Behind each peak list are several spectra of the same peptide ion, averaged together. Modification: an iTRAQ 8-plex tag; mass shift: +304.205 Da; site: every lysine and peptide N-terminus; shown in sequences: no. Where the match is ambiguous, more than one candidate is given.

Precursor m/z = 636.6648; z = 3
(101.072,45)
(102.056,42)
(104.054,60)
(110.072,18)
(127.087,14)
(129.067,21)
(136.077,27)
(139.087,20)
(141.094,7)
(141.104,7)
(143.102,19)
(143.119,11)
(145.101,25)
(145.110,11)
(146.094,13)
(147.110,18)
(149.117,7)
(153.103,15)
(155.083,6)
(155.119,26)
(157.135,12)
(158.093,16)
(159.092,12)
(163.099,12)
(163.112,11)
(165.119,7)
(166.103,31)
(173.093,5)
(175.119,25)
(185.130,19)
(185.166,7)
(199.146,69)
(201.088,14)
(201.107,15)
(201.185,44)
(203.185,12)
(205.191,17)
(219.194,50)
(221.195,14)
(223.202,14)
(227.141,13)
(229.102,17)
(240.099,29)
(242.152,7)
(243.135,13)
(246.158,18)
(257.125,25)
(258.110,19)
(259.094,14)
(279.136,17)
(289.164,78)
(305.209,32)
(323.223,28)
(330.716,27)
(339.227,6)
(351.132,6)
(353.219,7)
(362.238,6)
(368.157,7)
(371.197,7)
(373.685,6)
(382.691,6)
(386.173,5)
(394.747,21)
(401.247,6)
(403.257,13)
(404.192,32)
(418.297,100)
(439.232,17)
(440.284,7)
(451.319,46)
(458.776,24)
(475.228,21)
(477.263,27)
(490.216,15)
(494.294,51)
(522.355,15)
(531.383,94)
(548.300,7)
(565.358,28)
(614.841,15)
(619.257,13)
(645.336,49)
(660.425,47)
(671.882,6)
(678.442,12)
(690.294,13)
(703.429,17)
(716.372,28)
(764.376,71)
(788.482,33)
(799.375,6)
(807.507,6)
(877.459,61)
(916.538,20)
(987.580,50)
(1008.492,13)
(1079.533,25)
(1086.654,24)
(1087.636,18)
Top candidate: GN(deam)ASEIMALAGIAN(deam)GGR
Probability correct: 0.99
Elemental formula: C72[13C]7H134N23[15N]O28S | Bond coverage: 13 of 16 | Protein: Hydroxyethylthiazole kinase (thiM, P76423) | Species: Escherichia coli | Residues whose order the peaks leave open: S4-E5, G11-I12
Ions assigned:
  175.119 y1 +R
  289.164 y3 +GG
  404.192 y4 +N(deam)
  475.228 y5 +A
  645.336 y7 +GI
  716.372 y8 +A
  362.238 b1 +G
  477.263 b2 +N(deam)
  548.300 b3 +A
  764.376 b5 +SE
  877.459 b6 +I
  1008.492 b7 +M
  1079.533 b8 +A
  158.093 y1-17
  242.152 internal-LAG
  102.056 imm E
  104.054 imm M
  305.209 tag ion

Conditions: Derived from Escherichia coli. Fragmented by HCD.